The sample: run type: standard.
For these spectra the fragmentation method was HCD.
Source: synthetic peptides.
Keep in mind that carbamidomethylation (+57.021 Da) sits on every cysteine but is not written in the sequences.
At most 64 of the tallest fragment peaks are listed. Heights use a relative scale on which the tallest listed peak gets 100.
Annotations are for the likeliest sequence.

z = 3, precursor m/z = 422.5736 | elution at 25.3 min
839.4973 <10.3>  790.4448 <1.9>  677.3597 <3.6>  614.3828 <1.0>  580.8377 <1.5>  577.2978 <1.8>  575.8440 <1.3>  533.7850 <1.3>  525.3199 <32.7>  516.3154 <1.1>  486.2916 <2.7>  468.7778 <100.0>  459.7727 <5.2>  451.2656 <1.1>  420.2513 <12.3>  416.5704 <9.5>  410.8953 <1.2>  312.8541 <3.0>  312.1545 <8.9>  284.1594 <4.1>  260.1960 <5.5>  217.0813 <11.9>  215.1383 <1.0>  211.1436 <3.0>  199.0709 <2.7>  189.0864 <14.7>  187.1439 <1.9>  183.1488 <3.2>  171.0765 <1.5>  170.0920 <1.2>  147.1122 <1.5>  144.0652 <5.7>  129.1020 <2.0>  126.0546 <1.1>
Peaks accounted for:
| m/z | ion |
|---|---|
| 147.11 | y1 +K |
| 260.20 | y2 +L |
| 486.29 | y4 +PE |
| 614.38 | y5 +K |
| 839.50 | y7 +PQ |
| 420.25 | y7 2+ |
| 468.78 | y8 2+ +P |
| 312.85 | y8 3+ |
| 525.32 | y9 2+ +L |
| 575.84 | y10 2+ +T |
| 217.08 | b2 +DT |
| 129.10 | y1-H2O |
| 459.77 | y8-H2O 2+ |
| 516.32 | y9-H2O 2+ |
| 199.07 | b2-H2O |
| 312.15 | b3-H2O |
| 189.09 | a2 |
| 416.57 | prec-H2O 3+ |
| 183.15 | int. LP-CO |
| 187.14 | int. TL-CO |
| 211.14 | int. LP |
| 215.14 | int. TL |
| 451.27 | int. PPQK |
| 677.36 | int. PPQKPE |
Proposed sequence: DTLPPQKPELK
Estimated probability: 99%
Modified residues: none
Formula: C57H96N14O18
Explained intensity: 92%